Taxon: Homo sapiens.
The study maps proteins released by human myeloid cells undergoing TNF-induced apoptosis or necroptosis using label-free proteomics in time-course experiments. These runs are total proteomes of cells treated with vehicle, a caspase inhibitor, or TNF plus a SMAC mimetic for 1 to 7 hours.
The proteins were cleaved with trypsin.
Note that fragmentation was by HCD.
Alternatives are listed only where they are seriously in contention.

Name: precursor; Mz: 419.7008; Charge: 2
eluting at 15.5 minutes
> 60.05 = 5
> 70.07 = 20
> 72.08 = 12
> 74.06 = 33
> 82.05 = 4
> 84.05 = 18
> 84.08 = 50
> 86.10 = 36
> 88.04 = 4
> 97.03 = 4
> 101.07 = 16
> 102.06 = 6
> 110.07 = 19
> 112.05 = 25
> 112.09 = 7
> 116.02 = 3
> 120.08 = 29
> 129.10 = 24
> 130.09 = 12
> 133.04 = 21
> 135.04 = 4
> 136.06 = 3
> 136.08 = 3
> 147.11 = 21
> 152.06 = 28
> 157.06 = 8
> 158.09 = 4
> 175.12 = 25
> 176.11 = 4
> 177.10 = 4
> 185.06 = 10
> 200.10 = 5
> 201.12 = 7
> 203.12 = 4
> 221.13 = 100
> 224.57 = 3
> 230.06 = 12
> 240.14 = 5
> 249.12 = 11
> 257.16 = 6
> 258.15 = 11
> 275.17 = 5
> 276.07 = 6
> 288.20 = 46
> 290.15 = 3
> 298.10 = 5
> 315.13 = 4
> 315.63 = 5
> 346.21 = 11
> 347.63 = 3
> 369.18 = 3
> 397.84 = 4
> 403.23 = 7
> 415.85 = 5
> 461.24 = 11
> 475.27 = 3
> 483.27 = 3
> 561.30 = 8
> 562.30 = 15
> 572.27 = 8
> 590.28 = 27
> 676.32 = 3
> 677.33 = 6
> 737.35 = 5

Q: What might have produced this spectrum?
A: TFEDAQK (confidence 0.99)

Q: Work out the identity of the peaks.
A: a1+ 74.06, Imm-E-H2O 84.05, Imm-K-NH3 84.08, Imm-D 88.04, Imm-Q 101.07, Imm-E 102.06, Imm-F 120.08, y1-H2O+ 129.10, y1-NH3+ 130.09, y1+ 147.11, a2+ 221.13, b2+ 249.12, y2-H2O+ 257.16, y2-NH3+ 258.15, y2+ 275.17, int(DAQ) 315.13, y3+ 346.21, y6++ 369.18, y4+ 461.24, y5-H2O+ 572.27, y5+ 590.28, y6+ 737.35